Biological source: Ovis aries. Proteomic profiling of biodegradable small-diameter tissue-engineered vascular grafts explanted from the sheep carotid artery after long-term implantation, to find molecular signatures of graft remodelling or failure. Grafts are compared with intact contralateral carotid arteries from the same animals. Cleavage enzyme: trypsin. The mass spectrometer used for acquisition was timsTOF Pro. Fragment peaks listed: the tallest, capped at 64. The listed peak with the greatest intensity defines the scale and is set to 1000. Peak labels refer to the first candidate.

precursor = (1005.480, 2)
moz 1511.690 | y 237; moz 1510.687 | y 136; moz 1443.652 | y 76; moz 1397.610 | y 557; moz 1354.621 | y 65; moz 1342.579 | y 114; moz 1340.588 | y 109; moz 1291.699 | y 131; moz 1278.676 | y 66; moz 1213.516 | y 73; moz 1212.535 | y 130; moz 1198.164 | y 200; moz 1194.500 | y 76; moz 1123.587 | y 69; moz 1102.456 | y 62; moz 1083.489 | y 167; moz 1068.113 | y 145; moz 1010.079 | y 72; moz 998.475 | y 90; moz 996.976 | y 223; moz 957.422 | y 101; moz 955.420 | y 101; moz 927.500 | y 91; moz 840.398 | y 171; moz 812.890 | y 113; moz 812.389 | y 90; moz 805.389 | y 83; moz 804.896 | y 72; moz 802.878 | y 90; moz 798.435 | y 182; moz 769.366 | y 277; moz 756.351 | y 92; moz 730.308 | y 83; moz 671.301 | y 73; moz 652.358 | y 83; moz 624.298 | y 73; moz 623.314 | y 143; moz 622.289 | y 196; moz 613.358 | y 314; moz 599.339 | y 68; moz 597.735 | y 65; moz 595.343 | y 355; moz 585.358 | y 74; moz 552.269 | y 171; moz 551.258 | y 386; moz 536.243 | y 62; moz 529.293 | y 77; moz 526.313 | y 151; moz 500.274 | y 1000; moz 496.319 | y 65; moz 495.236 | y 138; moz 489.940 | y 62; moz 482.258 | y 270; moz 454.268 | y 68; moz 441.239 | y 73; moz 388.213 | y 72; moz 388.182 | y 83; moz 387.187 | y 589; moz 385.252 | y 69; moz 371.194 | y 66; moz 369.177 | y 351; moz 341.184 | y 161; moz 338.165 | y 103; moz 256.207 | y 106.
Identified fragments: y5+ (551.258), y6+ +A (622.289), y7+ +F (769.366), y8+ +A (840.398), y9+ +D (955.420), y10+ +Q (1083.489), y11+ +E (1212.535), y12+ +Q (1340.588), y13+ +G (1397.610), y14+ +L (1510.687), y15++ +I (812.389), b4+ (387.187), b5+ +I (500.274), b6+ +L (613.358), b8+ +GQ (798.435), y11-H2O+ (1194.500), b4-H2O+ (369.177), b5-H2O+ (482.258), b6-H2O+ (595.343), b7-H2O+ (652.358), a6+ (585.358), prec-NH3++ (996.976), y15++ isotope (812.890), y14+ isotope (1511.690)
Suggested sequence: DASIILGQEQDAFAGGFDR
Probability correct: 99%
Other candidates: -
Elemental formula: C87H132N24O31; Monoisotopic mass: 2008.9490 Da; Matched intensity: 62%; Bonds covered: 11 of 18; Residues whose order the peaks leave open: D1-I4, G15-R19